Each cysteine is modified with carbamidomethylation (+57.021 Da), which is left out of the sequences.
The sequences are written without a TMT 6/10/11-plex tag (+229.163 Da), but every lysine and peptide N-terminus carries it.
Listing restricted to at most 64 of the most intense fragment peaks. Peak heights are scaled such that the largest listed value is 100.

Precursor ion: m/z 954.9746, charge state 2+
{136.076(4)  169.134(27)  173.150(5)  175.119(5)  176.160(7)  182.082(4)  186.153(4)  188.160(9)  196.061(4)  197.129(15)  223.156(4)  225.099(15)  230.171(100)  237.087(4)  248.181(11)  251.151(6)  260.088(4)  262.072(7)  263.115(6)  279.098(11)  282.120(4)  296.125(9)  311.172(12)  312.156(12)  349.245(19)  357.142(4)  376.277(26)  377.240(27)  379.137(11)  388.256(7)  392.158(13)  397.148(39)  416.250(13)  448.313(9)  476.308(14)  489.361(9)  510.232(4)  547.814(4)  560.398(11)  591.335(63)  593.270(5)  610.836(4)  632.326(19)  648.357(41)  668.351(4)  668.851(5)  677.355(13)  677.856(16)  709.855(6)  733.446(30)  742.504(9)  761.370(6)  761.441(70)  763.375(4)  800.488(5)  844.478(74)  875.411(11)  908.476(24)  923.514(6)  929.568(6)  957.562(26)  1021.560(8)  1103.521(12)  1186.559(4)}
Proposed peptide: FVDGLM[Oxidation]IHSGDPVNY
Conf.: confident
Other contenders: none
PTMs: oxidation on M6; Mass error: +2.9 ppm; Explained intensity: 63%; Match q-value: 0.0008; Protein match: Small ribosomal subunit protein uS3 (Rps3, P62908); Protein positions: 152-166; Observed mass: 1907.935 Da; Termini: one end was not made by the enzyme
Fragment assignments:
182.082 → y1
296.125 → y2
377.240 → b1
476.308 → b2
591.335 → b3
648.357 → b4
761.441 → b5
908.476 → b6
1021.560 → b7
279.098 → y2-NH3
844.478 → b6-CH4SO
957.562 → b7-CH4SO
349.245 → a1
448.313 → a2
733.446 → a5
260.088 → int. SGD
282.120 → int. HSG
311.172 → int. PVN
312.156 → int. DPV
357.142 → int. SGDP
397.148 → int. HSGD
136.076 → imm Y
230.171 → cleaved tag

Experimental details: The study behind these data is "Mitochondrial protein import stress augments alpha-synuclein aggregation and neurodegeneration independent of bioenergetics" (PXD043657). The sample was prepared from Mus musculus. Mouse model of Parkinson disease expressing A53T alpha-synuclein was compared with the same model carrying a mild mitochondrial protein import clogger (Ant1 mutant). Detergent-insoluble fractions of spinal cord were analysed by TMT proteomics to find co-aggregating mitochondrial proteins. Sample conditions: material: spinal cord, Triton X-100 insoluble fraction; extract: 0.5% Triton X-100 insoluble fraction. Digestion enzyme: trypsin. Instrument = Orbitrap Fusion Lumos.